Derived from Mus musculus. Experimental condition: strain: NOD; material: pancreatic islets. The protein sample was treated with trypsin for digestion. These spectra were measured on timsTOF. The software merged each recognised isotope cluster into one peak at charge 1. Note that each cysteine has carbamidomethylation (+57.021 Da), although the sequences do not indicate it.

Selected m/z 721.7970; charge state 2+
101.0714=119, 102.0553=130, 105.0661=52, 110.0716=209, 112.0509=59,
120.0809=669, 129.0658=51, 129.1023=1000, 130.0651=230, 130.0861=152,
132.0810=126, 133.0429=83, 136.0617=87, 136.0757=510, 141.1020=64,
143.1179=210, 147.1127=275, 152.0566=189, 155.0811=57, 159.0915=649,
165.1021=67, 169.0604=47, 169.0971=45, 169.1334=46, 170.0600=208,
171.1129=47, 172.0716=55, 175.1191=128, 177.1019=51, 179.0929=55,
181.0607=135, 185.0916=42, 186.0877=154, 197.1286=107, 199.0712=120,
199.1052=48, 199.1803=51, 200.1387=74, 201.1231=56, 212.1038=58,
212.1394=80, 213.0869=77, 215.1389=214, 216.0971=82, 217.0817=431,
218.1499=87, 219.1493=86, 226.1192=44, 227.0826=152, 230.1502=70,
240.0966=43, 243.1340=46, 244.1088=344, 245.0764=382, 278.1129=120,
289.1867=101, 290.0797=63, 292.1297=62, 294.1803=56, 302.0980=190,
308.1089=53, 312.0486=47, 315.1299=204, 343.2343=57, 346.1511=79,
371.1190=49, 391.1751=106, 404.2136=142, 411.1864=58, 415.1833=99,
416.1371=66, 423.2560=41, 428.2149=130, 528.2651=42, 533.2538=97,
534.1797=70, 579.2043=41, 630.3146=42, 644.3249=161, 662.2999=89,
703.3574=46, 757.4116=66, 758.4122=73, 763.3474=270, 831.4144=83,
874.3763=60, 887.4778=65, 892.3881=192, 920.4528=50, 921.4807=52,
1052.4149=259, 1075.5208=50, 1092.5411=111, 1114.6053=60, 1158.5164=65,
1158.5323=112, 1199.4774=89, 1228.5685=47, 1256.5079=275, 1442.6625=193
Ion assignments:
| m/z | ion |
|---|---|
| 102.0553 | imm. E |
| 120.0809 | imm. F |
| 129.1023 | y1-H2O |
| 130.0861 | y1-NH3 |
| 133.0429 | imm. C(cam) |
| 147.1127 | y1 |
| 159.0915 | imm. W |
| 200.1387 | y2-H2O |
| 201.1231 | y2-NH3 |
| 218.1499 | y2 |
| 244.1088 | b2 |
| 289.1867 | y3 |
| 391.1751 | b3 |
| 404.2136 | y4 |
| 533.2538 | y5 |
| 662.2999 | y6 |
| 763.3474 | y7 |
| 874.3763 | y8-H2O |
| 892.3881 | y8 |
| 1052.4149 | y9 |
| 1199.4774 | y10 |
| 1256.5079 | y11 |
Possible sequences:
1. WGFCETEEDAAK | 0.99
PTMs: only the fixed ones
Explained intensity: 40%
Backbone bonds with an ion: 11 of 11
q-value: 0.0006
Source protein: Protein sel-1 homolog 1 (Sel1l, Q9Z2G6)
Location: 161-172
Taxon: Mus musculus
Neutral mass: 1441.579 Da